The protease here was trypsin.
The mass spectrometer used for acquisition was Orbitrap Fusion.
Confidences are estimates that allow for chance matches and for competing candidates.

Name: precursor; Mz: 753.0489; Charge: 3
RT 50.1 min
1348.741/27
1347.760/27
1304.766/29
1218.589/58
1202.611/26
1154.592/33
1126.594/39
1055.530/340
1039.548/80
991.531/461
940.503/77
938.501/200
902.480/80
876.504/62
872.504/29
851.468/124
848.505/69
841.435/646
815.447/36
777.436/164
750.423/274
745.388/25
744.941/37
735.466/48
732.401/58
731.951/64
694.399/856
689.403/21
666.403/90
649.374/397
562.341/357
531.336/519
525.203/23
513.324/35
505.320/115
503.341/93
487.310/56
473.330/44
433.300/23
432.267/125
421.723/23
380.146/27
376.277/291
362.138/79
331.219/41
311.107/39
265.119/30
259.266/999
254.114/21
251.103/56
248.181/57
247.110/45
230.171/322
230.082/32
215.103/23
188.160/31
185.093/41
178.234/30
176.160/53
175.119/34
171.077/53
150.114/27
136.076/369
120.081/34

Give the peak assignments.
ion	m/z
y1+ +K(+229.16)	376.277
y2+ +E	505.320
y3+ +G	562.341
y4+ +S	649.374
y5+ +T	750.423
y6+ +T	851.468
y7+ +S	938.501
y8+ +T	1039.548
y9+ +Y	1202.611
b1+ +(+229.16)-T	331.219
b2+ +T	432.267
b3+ +V	531.336
b4+ +Y	694.399
b5+ +M(+15.99)	841.435
b6+ +V	940.503
b7+ +D	1055.530
b8+ +Y	1218.589
y2-H2O+	487.310
b3-H2O+	513.324
b5-CH4SO+	777.436
b6-CH4SO+	876.504
b7-CH4SO+	991.531
b8-CH4SO+	1154.592
a3+	503.341
a4+	666.403
internal VD	215.103
internal M(+15.99)V	247.110
internal YT	265.119
internal YM(+15.99)	311.107
internal M(+15.99)VD	362.138
internal DYT	380.146
internal YM(+15.99)VD	525.203
immonium Y	136.076
intact tag	230.171

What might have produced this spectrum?
(+229.16)-TTVYM(+15.99)VDYTSTTSGEK(+229.16) - 0.99

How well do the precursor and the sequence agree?
The expected m/z is 753.0485, making the error +0.5 ppm.